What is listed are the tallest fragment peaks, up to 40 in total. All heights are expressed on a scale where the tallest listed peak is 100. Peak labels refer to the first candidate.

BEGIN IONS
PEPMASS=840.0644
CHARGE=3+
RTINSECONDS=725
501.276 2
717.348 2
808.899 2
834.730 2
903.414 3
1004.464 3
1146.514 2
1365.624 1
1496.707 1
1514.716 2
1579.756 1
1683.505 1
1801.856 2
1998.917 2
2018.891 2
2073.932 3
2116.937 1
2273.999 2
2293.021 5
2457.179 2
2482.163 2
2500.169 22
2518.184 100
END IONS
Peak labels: y4 (501.276) | y6 +SE (717.348) | y8 +GE (903.414) | y9 +T (1004.464) | y21++ (1146.514) | b14 (1514.716) | b17 +TGE (1801.856) | y21-H2O (2273.999) | b14-H2O (1496.707) | p (2518.184)
Peptide call: IISSH(+15.99)GC(+57.02)KVDNSSLTGESEPQTR (confidence 35%)
Neutral mass: 2517.171 Da

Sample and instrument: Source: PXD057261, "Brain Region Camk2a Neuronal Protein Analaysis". In terms of species, the sample is from Mus musculus. Recorded for this sample: extract: BONCAT-labelled protein enrichment (DBCO beads). The proteins were cleaved with trypsin. The mass spectrometer was timsTOF Pro.